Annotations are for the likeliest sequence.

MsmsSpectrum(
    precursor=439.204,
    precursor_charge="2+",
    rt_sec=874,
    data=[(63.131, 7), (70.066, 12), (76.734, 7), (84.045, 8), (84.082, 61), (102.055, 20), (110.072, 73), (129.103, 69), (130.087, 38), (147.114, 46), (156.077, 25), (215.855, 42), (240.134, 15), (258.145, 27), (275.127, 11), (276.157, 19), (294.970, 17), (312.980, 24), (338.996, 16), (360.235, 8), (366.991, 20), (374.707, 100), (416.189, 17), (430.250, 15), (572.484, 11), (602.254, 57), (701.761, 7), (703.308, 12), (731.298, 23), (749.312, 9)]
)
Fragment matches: {"147.114": "y1 +K", "276.157": "y2 +E", "416.189": "b4", "602.254": "b6 +GE", "731.298": "b7 +E", "129.103": "y1-H2O", "130.087": "y1-NH3", "258.145": "y2-H2O", "703.308": "a7", "84.045": "imm. E-H2O", "84.082": "imm. K-NH3", "102.055": "imm. E"}
Peptide: SRGDGEEK 90%
Modified residues: none
Matched intensity: 49%
Observed mass: 876.393 Da

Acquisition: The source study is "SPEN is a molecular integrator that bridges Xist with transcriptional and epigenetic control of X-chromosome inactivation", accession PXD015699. The sample originates from Mus musculus. Cleaved with trypsin. The mass spectrometer used was Q Exactive HF-X, with HCD as the fragmentation method.